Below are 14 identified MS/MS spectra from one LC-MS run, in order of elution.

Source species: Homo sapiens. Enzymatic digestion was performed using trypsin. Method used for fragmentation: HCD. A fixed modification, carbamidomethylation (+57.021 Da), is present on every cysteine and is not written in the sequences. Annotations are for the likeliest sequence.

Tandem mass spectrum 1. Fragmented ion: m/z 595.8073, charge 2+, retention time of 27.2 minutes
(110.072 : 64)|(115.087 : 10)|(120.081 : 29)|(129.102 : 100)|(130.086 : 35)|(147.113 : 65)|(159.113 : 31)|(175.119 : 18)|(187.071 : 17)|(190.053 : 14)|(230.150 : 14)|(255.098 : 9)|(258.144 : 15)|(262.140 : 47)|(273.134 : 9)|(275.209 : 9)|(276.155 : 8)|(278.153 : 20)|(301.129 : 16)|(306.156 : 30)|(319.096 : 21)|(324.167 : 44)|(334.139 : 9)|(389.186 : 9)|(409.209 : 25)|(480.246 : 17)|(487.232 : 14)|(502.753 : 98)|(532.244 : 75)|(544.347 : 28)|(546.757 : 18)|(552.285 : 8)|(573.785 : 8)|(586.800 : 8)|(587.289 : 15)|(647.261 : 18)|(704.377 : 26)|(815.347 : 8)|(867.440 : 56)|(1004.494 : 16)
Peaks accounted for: 147.113 y1; 275.209 y2; 544.347 y5; 704.377 y6; 867.440 y7; 1004.494 y8; 502.753 y8^2; 552.285 y9^2; 324.167 b3; 487.232 b4; 647.261 b5; 815.347 b7; 129.102 y1-H2O; 130.086 y1-NH3; 306.156 b3-H2O; 159.113 a2; 586.800 p-H2O^2; 587.289 p-NH3^2; 230.150 internal TK; 273.134 internal HY-CO; 301.129 internal HY; 110.072 Imm-H
Best match: SVHYCPATKK
Estimated confidence: 99%
PTMs: only the fixed ones; Molecular formula: C52H83N15O15S; Share of listed intensity explained: 66%; Organism: Homo sapiens

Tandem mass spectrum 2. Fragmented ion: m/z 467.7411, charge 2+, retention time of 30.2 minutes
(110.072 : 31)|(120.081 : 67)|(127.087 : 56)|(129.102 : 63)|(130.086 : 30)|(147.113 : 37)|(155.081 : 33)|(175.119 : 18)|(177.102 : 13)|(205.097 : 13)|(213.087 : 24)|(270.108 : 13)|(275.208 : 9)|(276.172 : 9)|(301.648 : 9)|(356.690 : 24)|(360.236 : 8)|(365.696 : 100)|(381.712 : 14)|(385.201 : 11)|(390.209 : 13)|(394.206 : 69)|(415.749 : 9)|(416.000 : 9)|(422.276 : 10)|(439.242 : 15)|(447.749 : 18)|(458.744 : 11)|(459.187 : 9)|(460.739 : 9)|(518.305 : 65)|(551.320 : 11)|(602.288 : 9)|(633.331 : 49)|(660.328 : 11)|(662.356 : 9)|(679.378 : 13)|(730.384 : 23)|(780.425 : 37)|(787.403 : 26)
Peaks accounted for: 147.113 y1; 360.236 y3; 518.305 y5; 633.331 y6; 730.384 y7; 365.696 y7^2; 787.403 y8; 394.206 y8^2; 205.097 b2; 129.102 y1-H2O; 130.086 y1-NH3; 356.690 y7-H2O^2; 385.201 y8-H2O^2; 177.102 a2; 127.087 internal GP-CO; 155.081 internal GP; 213.087 internal PD; 270.108 internal GPD; 120.081 Imm-F
Best match: FGPDGTGRK
Estimated confidence: 99%
PTMs: none; Molecular formula: C40H63N13O13; Share of listed intensity explained: 72%; Organism: Homo sapiens

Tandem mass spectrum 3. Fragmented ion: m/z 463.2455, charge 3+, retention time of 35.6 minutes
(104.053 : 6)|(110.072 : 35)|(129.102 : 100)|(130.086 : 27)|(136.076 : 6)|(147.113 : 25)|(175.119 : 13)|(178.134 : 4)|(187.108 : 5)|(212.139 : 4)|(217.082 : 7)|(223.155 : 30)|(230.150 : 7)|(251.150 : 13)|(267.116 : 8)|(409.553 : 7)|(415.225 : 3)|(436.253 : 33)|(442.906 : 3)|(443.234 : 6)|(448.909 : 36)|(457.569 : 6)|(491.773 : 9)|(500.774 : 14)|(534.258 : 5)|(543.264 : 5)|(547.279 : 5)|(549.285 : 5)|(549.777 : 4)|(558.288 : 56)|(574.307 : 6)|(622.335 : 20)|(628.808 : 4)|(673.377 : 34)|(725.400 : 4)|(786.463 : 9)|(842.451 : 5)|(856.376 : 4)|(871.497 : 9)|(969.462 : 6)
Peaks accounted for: 147.113 y1; 871.497 y7; 436.253 y7^2; 500.774 y8^2; 558.288 y9^2; 622.335 y10^2; 415.225 y10^3; 129.102 y1-H2O; 130.086 y1-NH3; 491.773 y8-H2O^2; 549.285 y9-H2O^2; 549.777 y9-NH3^2; 457.569 p-NH3^3
Best match: [Carbamyl]-TKDEPQRETLK
Estimated confidence: 99%
PTMs: carbamylation on the N-terminus; Molecular formula: C57H98N18O22; Share of listed intensity explained: 53%; Organism: Homo sapiens

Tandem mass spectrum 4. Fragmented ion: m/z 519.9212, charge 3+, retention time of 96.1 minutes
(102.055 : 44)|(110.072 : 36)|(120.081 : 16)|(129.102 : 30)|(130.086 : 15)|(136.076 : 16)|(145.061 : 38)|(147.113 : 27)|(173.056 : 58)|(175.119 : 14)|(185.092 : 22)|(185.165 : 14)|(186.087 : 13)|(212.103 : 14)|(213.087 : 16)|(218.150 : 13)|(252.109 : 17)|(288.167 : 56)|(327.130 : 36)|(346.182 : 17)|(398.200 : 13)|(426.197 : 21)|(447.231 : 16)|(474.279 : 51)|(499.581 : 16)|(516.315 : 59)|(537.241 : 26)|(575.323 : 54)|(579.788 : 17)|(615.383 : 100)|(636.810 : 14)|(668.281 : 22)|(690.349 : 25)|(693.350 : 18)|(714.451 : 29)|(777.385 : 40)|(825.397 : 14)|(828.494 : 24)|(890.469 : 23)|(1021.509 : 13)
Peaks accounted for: 147.113 y1; 474.279 y4; 575.323 y5; 288.167 y5^2; 690.349 y6; 777.385 y7; 890.469 y8; 1021.509 y9; 579.788 y10^2; 636.810 y11^2; 693.350 y12^2; 173.056 b1; 537.241 b4; 668.281 b5; 129.102 y1-H2O; 130.086 y1-NH3; 145.061 a1; 252.109 internal NH; 102.055 Imm-E; 110.072 Imm-H
Best match: [Carbamyl]-ELNHMLSDTGNRK
Estimated confidence: 99%
PTMs: carbamylation on the N-terminus; Molecular formula: C62H104N22O23S; Share of listed intensity explained: 56%; Organism: Homo sapiens

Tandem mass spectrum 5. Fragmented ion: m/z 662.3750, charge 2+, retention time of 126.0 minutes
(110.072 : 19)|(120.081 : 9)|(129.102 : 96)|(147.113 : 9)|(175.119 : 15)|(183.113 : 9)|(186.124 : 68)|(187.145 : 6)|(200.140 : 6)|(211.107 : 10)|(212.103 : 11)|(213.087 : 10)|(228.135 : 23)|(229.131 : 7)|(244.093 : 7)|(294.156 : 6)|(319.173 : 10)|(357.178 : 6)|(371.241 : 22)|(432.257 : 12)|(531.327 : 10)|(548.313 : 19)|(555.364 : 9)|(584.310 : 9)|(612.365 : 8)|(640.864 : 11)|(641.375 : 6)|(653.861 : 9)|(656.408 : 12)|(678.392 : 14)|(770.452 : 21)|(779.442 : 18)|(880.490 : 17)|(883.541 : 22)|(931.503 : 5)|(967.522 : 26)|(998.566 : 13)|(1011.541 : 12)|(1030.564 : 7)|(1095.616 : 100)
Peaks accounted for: 175.119 y1; 371.241 y3; 555.364 y5; 656.408 y6; 770.452 y7; 883.541 y8; 998.566 y9; 1095.616 y10; 548.313 y10^2; 612.365 y11^2; 229.131 b2; 212.103 b2-NH3; 653.861 p-NH3^2
Best match: [Carbamyl]-GKPDLNTALPVR
Estimated confidence: 99%
PTMs: carbamylation on the N-terminus; Molecular formula: C57H98N18O18; Share of listed intensity explained: 38%; Organism: Homo sapiens

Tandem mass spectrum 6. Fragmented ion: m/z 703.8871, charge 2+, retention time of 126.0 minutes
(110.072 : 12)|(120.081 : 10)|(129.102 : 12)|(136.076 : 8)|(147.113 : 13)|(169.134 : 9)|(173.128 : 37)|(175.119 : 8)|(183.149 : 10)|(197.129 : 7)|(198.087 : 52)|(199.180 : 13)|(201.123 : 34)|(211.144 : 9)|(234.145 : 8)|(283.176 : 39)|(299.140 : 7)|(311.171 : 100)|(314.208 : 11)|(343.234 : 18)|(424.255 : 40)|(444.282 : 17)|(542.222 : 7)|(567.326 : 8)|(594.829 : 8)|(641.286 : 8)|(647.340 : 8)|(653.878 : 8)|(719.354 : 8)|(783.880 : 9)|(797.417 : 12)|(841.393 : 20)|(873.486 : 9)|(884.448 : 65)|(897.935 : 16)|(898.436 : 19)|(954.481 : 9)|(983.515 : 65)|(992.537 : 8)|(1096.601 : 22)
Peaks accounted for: 147.113 y1; 343.234 y3; 567.326 y5; 797.417 y7; 884.448 y8; 983.515 y9; 1096.601 y10; 653.878 y12^2; 198.087 b2; 311.171 b3; 424.255 b4; 129.102 y1-H2O; 283.176 a3; 169.134 internal PV-CO; 183.149 internal PL-CO; 197.129 internal PV; 211.144 internal PL; 110.072 Imm-H
Best match: [Carbamyl]-GPLLVSTESHPVK
Estimated confidence: 99%
PTMs: carbamylation on the N-terminus; Molecular formula: C62H103N17O20; Share of listed intensity explained: 64%; Organism: Homo sapiens

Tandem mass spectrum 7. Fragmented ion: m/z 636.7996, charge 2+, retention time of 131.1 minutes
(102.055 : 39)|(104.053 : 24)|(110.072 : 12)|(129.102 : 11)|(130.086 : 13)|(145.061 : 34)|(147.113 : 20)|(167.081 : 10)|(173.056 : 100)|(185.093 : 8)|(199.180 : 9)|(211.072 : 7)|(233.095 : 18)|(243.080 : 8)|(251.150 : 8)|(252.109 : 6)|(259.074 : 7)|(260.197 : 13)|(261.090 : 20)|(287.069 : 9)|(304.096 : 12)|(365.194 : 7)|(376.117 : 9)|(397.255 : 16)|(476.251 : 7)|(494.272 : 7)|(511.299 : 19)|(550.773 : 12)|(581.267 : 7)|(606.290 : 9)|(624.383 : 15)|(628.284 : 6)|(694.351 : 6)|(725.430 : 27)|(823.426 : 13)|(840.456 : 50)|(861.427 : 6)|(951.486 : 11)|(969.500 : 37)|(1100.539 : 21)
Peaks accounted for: 147.113 y1; 260.197 y2; 397.255 y3; 511.299 y4; 624.383 y5; 725.430 y6; 840.456 y7; 969.500 y8; 1100.539 y9; 550.773 y9^2; 173.056 b1; 304.096 b2; 129.102 y1-H2O; 130.086 y1-NH3; 494.272 y4-NH3; 823.426 y7-NH3; 951.486 y8-H2O; 476.251 y8-H2O^2; 145.061 a1; 628.284 p-NH3^2; 233.095 internal ME-CO; 243.080 internal ME-H2O; 251.150 internal HL; 252.109 internal NH; 261.090 internal ME; 365.194 internal LNH; 376.117 internal MED; 102.055 Imm-E; 104.053 Imm-M; 110.072 Imm-H
Best match: [Carbamyl]-EMEDTLNHLK
Estimated confidence: 99%
PTMs: carbamylation on the N-terminus; Molecular formula: C52H85N15O20S; Share of listed intensity explained: 88%; Organism: Homo sapiens

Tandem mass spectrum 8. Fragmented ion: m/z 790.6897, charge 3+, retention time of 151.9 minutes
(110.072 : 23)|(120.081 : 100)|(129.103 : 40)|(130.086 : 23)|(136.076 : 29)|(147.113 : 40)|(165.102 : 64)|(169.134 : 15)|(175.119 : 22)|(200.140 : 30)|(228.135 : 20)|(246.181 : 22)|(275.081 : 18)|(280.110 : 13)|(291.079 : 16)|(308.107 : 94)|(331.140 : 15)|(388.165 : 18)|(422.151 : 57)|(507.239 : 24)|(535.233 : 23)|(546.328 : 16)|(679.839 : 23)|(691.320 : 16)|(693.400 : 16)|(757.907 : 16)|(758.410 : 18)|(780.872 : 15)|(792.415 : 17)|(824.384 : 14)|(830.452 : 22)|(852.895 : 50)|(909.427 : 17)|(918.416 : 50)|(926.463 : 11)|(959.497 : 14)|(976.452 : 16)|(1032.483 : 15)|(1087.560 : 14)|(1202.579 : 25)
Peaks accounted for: 147.113 y1; 246.181 y2; 546.328 y5; 693.400 y6; 830.452 y7; 959.497 y8; 1087.560 y9; 1202.579 y10; 679.839 y12^2; 780.872 y14^2; 824.384 y15^2; 852.895 y16^2; 918.416 y17^2; 308.107 b2; 422.151 b3; 535.233 b4; 129.103 y1-H2O; 130.086 y1-NH3; 280.110 a2; 507.239 a4; 200.140 internal NI-CO; 228.135 internal NI; 275.081 internal CN; 388.165 internal CNI; 110.072 Imm-H; 120.081 Imm-F
Best match: FCNIMGSSN[Deamidated]GVDQEHFSNVVK
Estimated confidence: 99%
PTMs: deamidation on N9; Molecular formula: C100H152N28O35S2; Share of listed intensity explained: 74%; Organism: Homo sapiens

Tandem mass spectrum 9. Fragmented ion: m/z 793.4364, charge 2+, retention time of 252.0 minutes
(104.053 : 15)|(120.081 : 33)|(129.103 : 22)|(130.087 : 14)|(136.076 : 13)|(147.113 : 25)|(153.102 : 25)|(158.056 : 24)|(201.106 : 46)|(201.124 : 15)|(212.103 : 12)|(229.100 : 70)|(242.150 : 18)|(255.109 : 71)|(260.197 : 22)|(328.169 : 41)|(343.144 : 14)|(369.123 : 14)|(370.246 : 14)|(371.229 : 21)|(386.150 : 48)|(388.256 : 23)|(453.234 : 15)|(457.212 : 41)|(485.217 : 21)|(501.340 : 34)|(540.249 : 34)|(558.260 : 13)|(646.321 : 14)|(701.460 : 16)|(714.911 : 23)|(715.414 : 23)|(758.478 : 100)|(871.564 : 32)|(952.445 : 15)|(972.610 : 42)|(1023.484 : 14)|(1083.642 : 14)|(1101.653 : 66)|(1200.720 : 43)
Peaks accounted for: 147.113 y1; 260.197 y2; 388.256 y3; 501.340 y4; 701.460 y6; 758.478 y7; 871.564 y8; 972.610 y9; 1101.653 y10; 1200.720 y11; 714.911 y13^2; 158.056 b1; 255.109 b2; 386.150 b3; 485.217 b4; 129.103 y1-H2O; 130.087 y1-NH3; 370.246 y3-H2O; 371.229 y3-NH3; 1083.642 y10-H2O; 369.123 b3-NH3; 201.106 internal PM-CO; 201.124 internal TV; 229.100 internal PM; 242.150 internal LQ; 328.169 internal PMV; 457.212 internal PMVE; 558.260 internal PMVET; 104.053 Imm-M; 715.414 y13^2 13C
Best match: [Carbamyl]-NPMVETLGTVLQLK
Estimated confidence: 99%
PTMs: carbamylation on the N-terminus; Molecular formula: C69H120N18O22S; Share of listed intensity explained: 84%; Organism: Homo sapiens

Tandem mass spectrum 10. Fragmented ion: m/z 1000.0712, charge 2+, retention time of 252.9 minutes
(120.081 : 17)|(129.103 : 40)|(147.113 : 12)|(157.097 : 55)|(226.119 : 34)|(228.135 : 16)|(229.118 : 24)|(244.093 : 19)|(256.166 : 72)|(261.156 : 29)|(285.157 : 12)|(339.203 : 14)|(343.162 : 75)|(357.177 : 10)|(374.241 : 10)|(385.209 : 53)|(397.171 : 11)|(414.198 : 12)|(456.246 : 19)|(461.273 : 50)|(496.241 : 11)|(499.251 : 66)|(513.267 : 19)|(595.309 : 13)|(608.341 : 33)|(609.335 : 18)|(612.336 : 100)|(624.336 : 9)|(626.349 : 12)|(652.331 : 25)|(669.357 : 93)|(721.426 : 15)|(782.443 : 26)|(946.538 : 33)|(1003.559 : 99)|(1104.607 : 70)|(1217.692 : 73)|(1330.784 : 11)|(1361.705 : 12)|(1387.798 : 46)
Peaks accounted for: 147.113 y1; 261.156 y2; 374.241 y3; 461.273 y4; 608.341 y5; 721.426 y6; 946.538 y8; 1003.559 y9; 1104.607 y10; 1217.692 y11; 1330.784 y12; 1387.798 y13; 157.097 b1; 256.166 b2; 385.209 b3; 499.251 b4; 612.336 b5; 669.357 b6; 782.443 b7; 595.309 b5-NH3; 652.331 b6-NH3; 129.103 a1; 226.119 internal PQ; 228.135 internal NL; 229.118 internal VE; 244.093 internal EN; 285.157 internal NLG; 339.203 internal PQL; 343.162 internal VEN; 357.177 internal ENL; 414.198 internal ENLG; 456.246 internal VENL; 120.081 Imm-F
Best match: [Carbamyl]-IVENLGILTGPQLFSLNK
Estimated confidence: 99%
PTMs: carbamylation on the N-terminus; Molecular formula: C91H151N23O27; Share of listed intensity explained: 93%; Organism: Homo sapiens

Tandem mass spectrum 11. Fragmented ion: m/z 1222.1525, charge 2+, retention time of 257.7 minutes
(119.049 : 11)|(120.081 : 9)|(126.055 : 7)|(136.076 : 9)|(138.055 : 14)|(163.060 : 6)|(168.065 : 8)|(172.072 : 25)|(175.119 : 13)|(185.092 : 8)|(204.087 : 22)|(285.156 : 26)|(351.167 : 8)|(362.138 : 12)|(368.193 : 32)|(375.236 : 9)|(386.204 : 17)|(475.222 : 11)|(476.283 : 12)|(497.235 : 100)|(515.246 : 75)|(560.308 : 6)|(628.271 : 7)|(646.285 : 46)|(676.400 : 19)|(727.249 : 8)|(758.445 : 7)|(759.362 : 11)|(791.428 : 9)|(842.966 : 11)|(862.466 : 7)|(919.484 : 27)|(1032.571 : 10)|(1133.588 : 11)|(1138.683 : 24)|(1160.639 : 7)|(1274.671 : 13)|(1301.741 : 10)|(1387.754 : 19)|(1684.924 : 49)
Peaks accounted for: 175.119 y1; 375.236 y3; 476.283 y4; 676.400 y6; 791.428 y7; 862.466 y8; 919.484 y9; 1032.571 y10; 1274.671 y12; 1387.754 y13; 1684.924 y16; 842.966 y16^2; 172.072 b1; 285.156 b2; 386.204 b3; 515.246 b4; 646.285 b5; 368.193 b3-H2O; 497.235 b4-H2O; 628.271 b5-H2O; 185.092 internal PS; 362.138 internal TEM; 475.222 internal LTEM
Best match: [Carbamyl]-QLTEMLPSILNQLGADSLTSLR
Estimated confidence: 99%
PTMs: carbamylation on the N-terminus; Molecular formula: C104H179N29O36S; Share of listed intensity explained: 76%; Organism: Homo sapiens

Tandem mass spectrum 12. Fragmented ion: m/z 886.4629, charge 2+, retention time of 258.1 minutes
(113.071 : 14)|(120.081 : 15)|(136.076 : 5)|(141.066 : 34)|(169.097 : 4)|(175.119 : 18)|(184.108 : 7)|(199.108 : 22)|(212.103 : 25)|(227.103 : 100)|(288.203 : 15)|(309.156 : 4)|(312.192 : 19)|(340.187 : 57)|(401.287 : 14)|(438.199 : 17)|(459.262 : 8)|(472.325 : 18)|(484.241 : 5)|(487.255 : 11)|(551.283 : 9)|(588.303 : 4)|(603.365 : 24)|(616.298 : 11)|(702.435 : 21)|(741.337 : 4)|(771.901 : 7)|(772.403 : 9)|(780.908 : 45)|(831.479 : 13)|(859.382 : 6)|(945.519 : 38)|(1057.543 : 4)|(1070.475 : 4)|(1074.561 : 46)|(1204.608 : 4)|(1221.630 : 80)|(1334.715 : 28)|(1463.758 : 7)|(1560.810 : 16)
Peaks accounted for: 175.119 y1; 288.203 y2; 401.287 y3; 472.325 y4; 603.365 y5; 702.435 y6; 831.479 y7; 945.519 y8; 1074.561 y9; 1221.630 y10; 1334.715 y11; 1463.758 y12; 1560.810 y13; 780.908 y13^2; 141.066 b1; 212.103 b2; 309.156 b3; 438.199 b4; 551.283 b5; 1070.475 b9; 1057.543 y9-NH3; 1204.608 y10-NH3; 771.901 y13-H2O^2; 772.403 y13-NH3^2; 113.071 a1; 184.108 a2; 169.097 internal AP; 199.108 internal PE-CO; 227.103 internal PE; 340.187 internal PEI; 487.255 internal PEIF; 616.298 internal PEIFE; 120.081 Imm-F
Best match: [Carbamyl]-PAPEIFENEVMALLR
Estimated confidence: 99%
PTMs: carbamylation on the N-terminus; Molecular formula: C79H126N20O24S; Share of listed intensity explained: 94%; Organism: Homo sapiens

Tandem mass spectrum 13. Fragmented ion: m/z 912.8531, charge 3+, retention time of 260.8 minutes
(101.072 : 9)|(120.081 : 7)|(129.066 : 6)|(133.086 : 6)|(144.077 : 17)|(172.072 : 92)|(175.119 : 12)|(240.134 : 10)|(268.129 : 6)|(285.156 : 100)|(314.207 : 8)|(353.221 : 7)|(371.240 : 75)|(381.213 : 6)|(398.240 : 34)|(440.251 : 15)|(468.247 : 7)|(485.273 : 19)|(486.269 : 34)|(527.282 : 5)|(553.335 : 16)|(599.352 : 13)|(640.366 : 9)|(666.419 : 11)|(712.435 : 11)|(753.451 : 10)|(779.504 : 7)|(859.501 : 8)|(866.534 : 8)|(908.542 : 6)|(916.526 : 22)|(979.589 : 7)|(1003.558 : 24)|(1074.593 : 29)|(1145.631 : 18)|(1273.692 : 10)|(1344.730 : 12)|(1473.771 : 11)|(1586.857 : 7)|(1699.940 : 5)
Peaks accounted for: 175.119 y1; 371.240 y3; 486.269 y4; 599.352 y5; 712.435 y6; 859.501 y7; 916.526 y8; 1003.558 y9; 1074.593 y10; 1145.631 y11; 1273.692 y12; 1344.730 y13; 1473.771 y14; 1586.857 y15; 1699.940 y16; 172.072 b1; 285.156 b2; 398.240 b3; 485.273 b4; 268.129 b2-NH3; 381.213 b3-NH3; 468.247 b4-NH3; 144.077 a1; 314.207 internal LLS; 440.251 internal PGTAL; 553.335 internal PGTALI; 101.072 Imm-Q; 120.081 Imm-F
Best match: [Carbamyl]-QLLSPGTALILLEAQAASGFLLDPVR
Estimated confidence: 99%
PTMs: carbamylation on the N-terminus; Molecular formula: C124H206N32O37; Share of listed intensity explained: 87%; Organism: Homo sapiens

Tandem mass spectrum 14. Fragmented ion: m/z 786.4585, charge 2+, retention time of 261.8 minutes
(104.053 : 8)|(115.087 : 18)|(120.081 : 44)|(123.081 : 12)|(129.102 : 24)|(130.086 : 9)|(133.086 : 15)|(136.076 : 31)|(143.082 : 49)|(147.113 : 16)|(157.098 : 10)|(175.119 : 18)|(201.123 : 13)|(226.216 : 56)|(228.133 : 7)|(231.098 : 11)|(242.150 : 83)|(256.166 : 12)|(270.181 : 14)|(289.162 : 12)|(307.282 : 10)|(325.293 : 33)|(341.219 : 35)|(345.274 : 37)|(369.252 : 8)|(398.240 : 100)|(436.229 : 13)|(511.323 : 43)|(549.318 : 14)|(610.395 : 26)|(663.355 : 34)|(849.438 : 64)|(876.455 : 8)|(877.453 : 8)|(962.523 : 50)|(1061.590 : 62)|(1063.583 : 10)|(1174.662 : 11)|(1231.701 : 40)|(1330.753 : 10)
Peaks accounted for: 175.119 y1; 289.162 y2; 436.229 y3; 549.318 y4; 663.355 y5; 849.438 y6; 962.523 y7; 1061.590 y8; 1174.662 y9; 1231.701 y10; 1330.753 y11; 143.082 b1; 242.150 b2; 341.219 b3; 398.240 b4; 511.323 b5; 610.395 b6; 115.087 a1; 129.102 internal VG-CO; 157.098 internal VG; 228.133 internal NI; 256.166 internal VVG; 270.181 internal VGI; 369.252 internal VVGI; 120.081 Imm-F
Best match: [Carbamyl]-VVVGIVLWNIFNR
Estimated confidence: 99%
PTMs: carbamylation on the N-terminus; Molecular formula: C75H118N20O17; Share of listed intensity explained: 74%; Organism: Homo sapiens